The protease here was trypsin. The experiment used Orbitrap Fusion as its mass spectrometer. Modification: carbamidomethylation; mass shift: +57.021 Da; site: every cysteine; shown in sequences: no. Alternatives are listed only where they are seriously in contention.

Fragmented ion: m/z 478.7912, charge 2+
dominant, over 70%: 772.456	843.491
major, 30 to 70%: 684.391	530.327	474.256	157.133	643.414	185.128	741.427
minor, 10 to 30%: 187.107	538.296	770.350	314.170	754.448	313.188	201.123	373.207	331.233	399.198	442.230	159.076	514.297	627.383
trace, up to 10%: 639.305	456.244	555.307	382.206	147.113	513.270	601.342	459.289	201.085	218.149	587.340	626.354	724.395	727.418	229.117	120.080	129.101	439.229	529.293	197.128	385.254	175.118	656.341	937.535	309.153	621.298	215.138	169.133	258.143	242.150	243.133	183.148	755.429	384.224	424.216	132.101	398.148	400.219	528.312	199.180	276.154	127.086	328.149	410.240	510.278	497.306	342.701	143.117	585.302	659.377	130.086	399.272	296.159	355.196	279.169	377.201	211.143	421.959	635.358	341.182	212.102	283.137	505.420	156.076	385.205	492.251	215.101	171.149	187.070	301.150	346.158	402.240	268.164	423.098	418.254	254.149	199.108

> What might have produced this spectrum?
LAEIAQIAK
Probability correct: 0.99

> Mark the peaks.
y1-H2O (129.10); y1-NH3 (130.09); y1 (147.11); a2 (157.13); b2 (185.13); AE internal (201.09); y2-NH3 (201.12); EI-CO internal (215.14); y2 (218.15); QI internal (242.15); EI internal (243.13); b3-H2O (296.16); IAQ internal (313.19); b3 (314.17); y3 (331.23); AQIA internal (384.22); AEIA internal (385.21); EIAQ internal (442.23); y4 (459.29); y5 (530.33); b6 (626.35); y6 (643.41); y7-H2O (754.45); y7-NH3 (755.43); y7 (772.46); y8 (843.49)

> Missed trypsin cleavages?
Zero missed sites.

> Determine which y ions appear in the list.
y1, y2, y3, y4, y5, y6, y7 and y8.